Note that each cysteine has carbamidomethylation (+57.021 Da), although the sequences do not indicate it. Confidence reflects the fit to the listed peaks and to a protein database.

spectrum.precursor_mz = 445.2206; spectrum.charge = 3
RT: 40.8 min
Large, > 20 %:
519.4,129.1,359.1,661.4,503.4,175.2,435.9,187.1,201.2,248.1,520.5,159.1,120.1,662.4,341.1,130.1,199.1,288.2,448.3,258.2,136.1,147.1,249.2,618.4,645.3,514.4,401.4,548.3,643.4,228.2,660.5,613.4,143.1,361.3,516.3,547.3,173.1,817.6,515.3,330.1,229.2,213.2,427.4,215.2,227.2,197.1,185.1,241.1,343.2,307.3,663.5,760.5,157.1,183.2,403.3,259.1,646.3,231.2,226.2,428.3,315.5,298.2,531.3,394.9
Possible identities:
1. ADAAEEEVASLTK | 99%
Molecular formula: C55H92N14O24 | Calculated mass: 1332.6409 Da | Intensity explained: 26% | Cleavages seen: 9 of 12 | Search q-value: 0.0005 | Stretches of unproven order: A1-D2
Peak annotations:
129.1 y1-H2O
147.1 y1
159.1 a2
187.1 b2
231.2 y2-NH3
248.1 y2
258.2 b3
361.3 y3
448.3 y4
503.4 y9 2+
519.4 y5
618.4 y6

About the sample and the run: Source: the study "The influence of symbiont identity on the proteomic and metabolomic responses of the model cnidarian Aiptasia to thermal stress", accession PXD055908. The sample under study is from Exaiptasia diaphana. Conditions of this sample: material: host tissue fraction (symbionts removed). enzyme=trypsin. How were the spectra acquired? On Orbitrap Fusion Lumos, using HCD. Fragment tolerance: 0.5 m/z.